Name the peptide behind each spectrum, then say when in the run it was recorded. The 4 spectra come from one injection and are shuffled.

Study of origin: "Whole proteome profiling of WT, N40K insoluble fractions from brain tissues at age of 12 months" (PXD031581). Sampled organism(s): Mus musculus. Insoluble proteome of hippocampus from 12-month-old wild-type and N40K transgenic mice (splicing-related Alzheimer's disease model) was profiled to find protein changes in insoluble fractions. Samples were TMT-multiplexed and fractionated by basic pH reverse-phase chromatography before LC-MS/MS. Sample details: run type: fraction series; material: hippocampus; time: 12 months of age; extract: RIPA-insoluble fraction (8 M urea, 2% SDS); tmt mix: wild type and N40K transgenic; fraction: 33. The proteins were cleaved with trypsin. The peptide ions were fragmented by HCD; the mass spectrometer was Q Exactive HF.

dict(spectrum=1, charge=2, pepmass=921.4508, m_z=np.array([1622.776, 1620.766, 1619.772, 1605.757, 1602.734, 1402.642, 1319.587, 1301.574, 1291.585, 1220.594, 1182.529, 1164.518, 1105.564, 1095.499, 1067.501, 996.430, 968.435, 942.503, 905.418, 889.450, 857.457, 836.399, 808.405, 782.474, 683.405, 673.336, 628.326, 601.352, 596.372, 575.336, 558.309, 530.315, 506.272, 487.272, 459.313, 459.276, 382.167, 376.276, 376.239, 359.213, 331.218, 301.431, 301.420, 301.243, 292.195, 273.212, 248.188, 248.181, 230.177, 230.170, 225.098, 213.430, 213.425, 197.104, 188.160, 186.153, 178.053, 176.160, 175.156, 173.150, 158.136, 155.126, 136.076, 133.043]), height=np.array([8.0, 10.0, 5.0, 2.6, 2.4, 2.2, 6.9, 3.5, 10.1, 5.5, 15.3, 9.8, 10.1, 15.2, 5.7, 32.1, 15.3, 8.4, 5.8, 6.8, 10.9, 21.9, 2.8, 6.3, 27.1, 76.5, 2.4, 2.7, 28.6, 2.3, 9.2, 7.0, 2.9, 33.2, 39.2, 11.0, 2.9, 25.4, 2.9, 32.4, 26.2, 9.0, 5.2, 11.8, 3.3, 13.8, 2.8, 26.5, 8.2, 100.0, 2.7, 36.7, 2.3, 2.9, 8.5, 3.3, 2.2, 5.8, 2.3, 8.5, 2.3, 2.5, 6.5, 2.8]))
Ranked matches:
1. (tmt)-EQADYC(cam)VSHM(ox)K(tmt) - 0.99
Peaks accounted for: 376.276 -> y1+, 359.213 -> b1+, 487.272 -> b2+, 558.309 -> b3+, 673.336 -> b4+, 836.399 -> b5+, 996.430 -> b6+, 1095.499 -> b7+, 1182.529 -> b8+, 1319.587 -> b9+, 459.313 -> y2-CH4SO+, 596.372 -> y3-CH4SO+, 683.405 -> y4-CH4SO+, 782.474 -> y5-CH4SO+, 942.503 -> y6-CH4SO+, 1105.564 -> y7-CH4SO+, 1220.594 -> y8-CH4SO+, 1164.518 -> b8-H2O+, 1301.574 -> b9-H2O+, 331.218 -> a1+, 459.276 -> a2+, 530.315 -> a3+, 808.405 -> a5+, 968.435 -> a6+, 1067.501 -> a7+, 889.450 -> precursor-CH4SO++, 197.104 -> internal SH-CO, 225.098 -> internal SH, 133.043 -> immonium C(cam), 136.076 -> immonium Y, 230.170 -> cleaved tag
Elution time: 24.5 minutes

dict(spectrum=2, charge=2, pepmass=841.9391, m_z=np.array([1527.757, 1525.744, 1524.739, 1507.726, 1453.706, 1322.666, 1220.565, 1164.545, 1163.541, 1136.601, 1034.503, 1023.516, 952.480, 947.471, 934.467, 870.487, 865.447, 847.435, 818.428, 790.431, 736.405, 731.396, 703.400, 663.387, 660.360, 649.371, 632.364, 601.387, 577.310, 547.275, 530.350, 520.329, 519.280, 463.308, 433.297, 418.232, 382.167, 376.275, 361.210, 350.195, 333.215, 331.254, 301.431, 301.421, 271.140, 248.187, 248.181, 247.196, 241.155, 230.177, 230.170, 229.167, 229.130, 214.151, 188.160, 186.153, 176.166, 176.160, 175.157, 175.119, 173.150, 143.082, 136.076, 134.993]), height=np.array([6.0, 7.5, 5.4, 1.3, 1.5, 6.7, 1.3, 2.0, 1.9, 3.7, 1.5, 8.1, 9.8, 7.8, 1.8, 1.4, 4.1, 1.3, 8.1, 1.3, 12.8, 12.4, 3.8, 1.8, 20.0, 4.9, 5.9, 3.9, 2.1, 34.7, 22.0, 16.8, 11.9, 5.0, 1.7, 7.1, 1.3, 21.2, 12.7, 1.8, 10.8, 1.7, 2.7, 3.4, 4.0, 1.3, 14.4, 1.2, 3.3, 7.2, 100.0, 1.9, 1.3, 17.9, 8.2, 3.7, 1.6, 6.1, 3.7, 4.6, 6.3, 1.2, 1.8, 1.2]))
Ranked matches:
1. (tmt)-MGELASESQ(deam)GSK(tmt) - 0.99
Peaks accounted for: 376.275 -> y1+, 463.308 -> y2+, 520.329 -> y3+, 649.371 -> y4+, 736.405 -> y5+, 865.447 -> y6+, 952.480 -> y7+, 1023.516 -> y8+, 1136.601 -> y9+, 1322.666 -> y11+, 361.210 -> b1+, 418.232 -> b2+, 547.275 -> b3+, 660.360 -> b4+, 731.396 -> b5+, 818.428 -> b6+, 947.471 -> b7+, 1034.503 -> b8+, 1163.541 -> b9+, 1220.565 -> b10+, 847.435 -> y6-H2O+, 934.467 -> y7-H2O+, 333.215 -> a1+, 519.280 -> a3+, 632.364 -> a4+, 703.400 -> a5+, 790.431 -> a6+, 230.170 -> cleaved tag, 1164.545 -> b9+ isotope
Elution time: 38.5 minutes

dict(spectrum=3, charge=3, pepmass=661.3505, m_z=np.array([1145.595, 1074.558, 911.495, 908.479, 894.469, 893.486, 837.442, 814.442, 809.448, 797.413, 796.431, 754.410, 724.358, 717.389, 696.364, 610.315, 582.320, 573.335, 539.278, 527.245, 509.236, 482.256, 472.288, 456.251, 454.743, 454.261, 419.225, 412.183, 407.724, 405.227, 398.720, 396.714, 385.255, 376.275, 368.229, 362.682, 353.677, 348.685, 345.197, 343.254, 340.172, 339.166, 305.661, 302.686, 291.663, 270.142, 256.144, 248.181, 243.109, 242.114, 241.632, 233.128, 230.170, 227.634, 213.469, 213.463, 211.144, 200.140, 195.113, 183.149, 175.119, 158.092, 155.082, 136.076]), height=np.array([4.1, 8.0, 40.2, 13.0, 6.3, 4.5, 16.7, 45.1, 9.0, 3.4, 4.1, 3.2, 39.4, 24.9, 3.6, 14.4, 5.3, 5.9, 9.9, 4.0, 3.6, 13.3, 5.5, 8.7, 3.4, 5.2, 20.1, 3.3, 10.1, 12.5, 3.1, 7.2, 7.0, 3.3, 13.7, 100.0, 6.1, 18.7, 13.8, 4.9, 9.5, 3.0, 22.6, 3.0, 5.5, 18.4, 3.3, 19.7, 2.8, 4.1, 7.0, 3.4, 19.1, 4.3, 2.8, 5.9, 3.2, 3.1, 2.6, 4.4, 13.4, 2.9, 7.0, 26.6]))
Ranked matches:
1. (tmt)-N(deam)HGANLAYPPGSTSPIR - 0.99
Peaks accounted for: 175.119 -> y1+, 385.255 -> y3+, 472.288 -> y4+, 573.335 -> y5+, 717.389 -> y7+, 814.442 -> y8+, 407.724 -> y8++, 911.495 -> y9+, 456.251 -> y9++, 1074.558 -> y10+, 1145.595 -> y11+, 345.197 -> b1+, 482.256 -> b2+, 241.632 -> b2++, 539.278 -> b3+, 270.142 -> b3++, 610.315 -> b4+, 305.661 -> b4++, 724.358 -> b5+, 362.682 -> b5++, 837.442 -> b6+, 419.225 -> b6++, 908.479 -> b7+, 454.743 -> b7++, 158.092 -> y1-NH3+, 368.229 -> y3-NH3+, 796.431 -> y8-H2O+, 797.413 -> y8-NH3+, 398.720 -> y8-H2O++, 893.486 -> y9-H2O+, 894.469 -> y9-NH3+, 353.677 -> b5-H2O++, 454.261 -> a2+, 582.320 -> a4+, 696.364 -> a5+, 809.448 -> a6+, 155.082 -> internal PG, 183.149 -> internal PI-CO, 195.113 -> internal PP, 211.144 -> internal PI, 242.114 -> internal PGS, 243.109 -> internal GAN, 339.166 -> internal PPGS, 527.245 -> internal PPGSTS, 136.076 -> immonium Y, 230.170 -> cleaved tag
Elution time: 37.1 minutes

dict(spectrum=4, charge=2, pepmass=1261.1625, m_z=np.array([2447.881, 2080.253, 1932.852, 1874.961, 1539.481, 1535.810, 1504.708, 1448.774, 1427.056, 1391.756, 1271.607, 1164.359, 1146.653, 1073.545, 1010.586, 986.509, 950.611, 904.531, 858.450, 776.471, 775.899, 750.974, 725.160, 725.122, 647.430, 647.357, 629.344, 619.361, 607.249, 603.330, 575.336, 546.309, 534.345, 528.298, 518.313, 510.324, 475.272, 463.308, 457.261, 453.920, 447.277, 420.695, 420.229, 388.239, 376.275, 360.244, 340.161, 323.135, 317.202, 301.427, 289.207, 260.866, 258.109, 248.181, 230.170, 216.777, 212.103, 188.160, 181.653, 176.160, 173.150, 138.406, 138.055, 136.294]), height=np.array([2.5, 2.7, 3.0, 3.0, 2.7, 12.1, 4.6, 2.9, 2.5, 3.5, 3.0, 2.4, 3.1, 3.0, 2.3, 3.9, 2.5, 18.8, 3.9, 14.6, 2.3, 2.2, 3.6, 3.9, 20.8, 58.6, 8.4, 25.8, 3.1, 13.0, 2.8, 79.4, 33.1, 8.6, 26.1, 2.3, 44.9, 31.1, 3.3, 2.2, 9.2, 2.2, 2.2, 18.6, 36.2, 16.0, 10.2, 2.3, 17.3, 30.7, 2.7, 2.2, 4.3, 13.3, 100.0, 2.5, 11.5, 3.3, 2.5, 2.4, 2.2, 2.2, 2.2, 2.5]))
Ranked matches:
1. (tmt)-SASATPNQSGGTSEIQELASK(tmt) - 0.99
Peaks accounted for: 376.275 -> y1+, 463.308 -> y2+, 534.345 -> y3+, 647.430 -> y4+, 776.471 -> y5+, 904.531 -> y6+, 1146.653 -> y8+, 1391.756 -> y11+, 1448.774 -> y12+, 1535.810 -> y13+, 1874.961 -> y16+, 317.202 -> b1+, 388.239 -> b2+, 475.272 -> b3+, 546.309 -> b4+, 647.357 -> b5+, 858.450 -> b7+, 986.509 -> b8+, 1073.545 -> b9+, 1504.708 -> b14+, 457.261 -> b3-H2O+, 528.298 -> b4-H2O+, 629.344 -> b5-H2O+, 1271.607 -> b12-NH3+, 289.207 -> a1+, 360.244 -> a2+, 447.277 -> a3+, 518.313 -> a4+, 619.361 -> a5+, 212.103 -> internal PN, 258.109 -> internal QE, 340.161 -> internal PNQ, 230.170 -> cleaved tag
Elution time: 53.2 minutes